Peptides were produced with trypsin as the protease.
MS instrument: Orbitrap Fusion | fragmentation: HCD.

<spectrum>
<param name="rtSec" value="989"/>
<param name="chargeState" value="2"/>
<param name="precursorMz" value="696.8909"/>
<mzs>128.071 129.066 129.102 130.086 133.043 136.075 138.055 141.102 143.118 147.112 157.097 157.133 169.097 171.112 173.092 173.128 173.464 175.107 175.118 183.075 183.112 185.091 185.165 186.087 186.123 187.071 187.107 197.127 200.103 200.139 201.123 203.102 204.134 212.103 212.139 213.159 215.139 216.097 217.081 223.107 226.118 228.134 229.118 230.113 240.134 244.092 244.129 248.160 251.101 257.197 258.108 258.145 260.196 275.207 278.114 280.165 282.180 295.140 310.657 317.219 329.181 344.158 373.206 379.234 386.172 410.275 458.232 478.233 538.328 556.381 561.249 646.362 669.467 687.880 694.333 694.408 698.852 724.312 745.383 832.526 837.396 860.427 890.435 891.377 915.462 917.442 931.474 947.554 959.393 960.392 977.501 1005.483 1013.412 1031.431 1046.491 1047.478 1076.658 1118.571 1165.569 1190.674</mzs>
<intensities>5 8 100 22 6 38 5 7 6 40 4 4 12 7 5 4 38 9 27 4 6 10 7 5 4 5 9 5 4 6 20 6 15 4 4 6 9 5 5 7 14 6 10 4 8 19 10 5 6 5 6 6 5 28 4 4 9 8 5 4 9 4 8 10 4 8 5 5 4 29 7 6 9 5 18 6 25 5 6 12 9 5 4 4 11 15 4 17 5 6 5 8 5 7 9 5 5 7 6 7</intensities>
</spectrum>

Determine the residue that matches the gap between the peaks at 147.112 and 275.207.
The separation is 128.095, consistent with lysine (K) at residue mass 128.095.

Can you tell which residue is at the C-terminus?
K, lysine.

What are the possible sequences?
TTDKDYLPAIKK
P(correct): 99%

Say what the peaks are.
129.102 is y1-H2O, 147.112 is y1, 136.075 is immonium Y, 556.381 is y5, 275.207 is y2, 130.086 is y1-NH3, 947.554 is y8, 832.526 is y7, 185.091 is b2-H2O, 837.396 is b7, 669.467 is y6, 282.180 is internal LPA, 175.107 is a2, 1005.483 is b9, 410.275 is internal PAIK, 1190.674 is y10, 561.249 is b5, 1118.571 is b10, 203.102 is b2, 646.362 is y11++, 687.880 is p-H2O++, 724.312 is b6, 257.197 is y2-H2O, 538.328 is y9++